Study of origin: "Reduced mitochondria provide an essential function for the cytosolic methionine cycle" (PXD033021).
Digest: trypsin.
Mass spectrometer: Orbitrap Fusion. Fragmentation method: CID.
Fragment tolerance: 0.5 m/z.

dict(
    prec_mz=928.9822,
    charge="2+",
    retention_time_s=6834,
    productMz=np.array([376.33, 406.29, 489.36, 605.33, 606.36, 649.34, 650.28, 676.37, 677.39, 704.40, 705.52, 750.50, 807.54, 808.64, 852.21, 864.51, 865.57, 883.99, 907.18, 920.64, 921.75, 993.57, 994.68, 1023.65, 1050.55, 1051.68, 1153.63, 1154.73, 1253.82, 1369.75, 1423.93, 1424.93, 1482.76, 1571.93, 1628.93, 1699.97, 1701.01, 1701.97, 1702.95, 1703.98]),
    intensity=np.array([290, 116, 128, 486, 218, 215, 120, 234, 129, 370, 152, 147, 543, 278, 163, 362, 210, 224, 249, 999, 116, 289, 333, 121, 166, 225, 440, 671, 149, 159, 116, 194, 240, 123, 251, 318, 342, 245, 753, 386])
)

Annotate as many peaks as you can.
376.33 y1 | 406.29 a2 | 489.36 y2 | 605.33 b4 | 606.36 b4 M+1 | 649.34 y3 | 650.28 y3 M+1 | 676.37 a5 | 704.40 b5 | 705.52 b5 M+1 | 750.50 y4 | 807.54 y5 | 808.64 y5 M+1 | 864.51 b6 | 865.57 b6 M+1 | 993.57 y6 | 1050.55 b7 | 1153.63 y7 | 1423.93 y10

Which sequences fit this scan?
[TMT6plex]-GFGNVC[Carbamidomethyl]WGTC[Carbamidomethyl]LK[TMT6plex] - very strong